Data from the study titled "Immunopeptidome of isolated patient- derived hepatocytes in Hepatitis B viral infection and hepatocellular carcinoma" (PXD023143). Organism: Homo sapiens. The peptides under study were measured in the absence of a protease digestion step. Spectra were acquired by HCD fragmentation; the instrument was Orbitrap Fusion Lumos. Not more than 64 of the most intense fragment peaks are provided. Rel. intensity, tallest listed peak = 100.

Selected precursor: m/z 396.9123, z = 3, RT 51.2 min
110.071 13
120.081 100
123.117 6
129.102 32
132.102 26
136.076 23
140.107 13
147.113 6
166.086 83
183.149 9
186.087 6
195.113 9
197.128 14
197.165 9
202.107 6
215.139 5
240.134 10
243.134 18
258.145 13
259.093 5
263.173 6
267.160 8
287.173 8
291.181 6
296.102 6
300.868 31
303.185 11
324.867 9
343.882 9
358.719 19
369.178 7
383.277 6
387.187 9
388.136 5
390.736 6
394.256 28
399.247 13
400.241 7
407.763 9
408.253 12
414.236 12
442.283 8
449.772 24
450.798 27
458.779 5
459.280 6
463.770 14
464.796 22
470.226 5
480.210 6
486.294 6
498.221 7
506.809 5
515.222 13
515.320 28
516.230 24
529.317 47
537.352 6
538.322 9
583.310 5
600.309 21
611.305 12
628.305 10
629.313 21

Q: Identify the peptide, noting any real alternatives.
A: RQRFKVLEL - almost certain

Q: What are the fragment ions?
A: 132.102 = y1; 358.719 = b5^2; 408.253 = b6^2; 464.796 = b7^2; 529.317 = b8^2; 243.134 = y2-18; 399.247 = b6-18^2; 120.081 = F immonium

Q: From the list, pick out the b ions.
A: b5, b6, b7 and b8.

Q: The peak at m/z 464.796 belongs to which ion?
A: m/z 464.796 is identified as b7^2, representing the first 7 residues (RQRFKVL), charge 2+.

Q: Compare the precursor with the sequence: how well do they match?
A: theoretical_mz=396.9119; error=+1.0 ppm.

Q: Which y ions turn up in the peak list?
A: y1.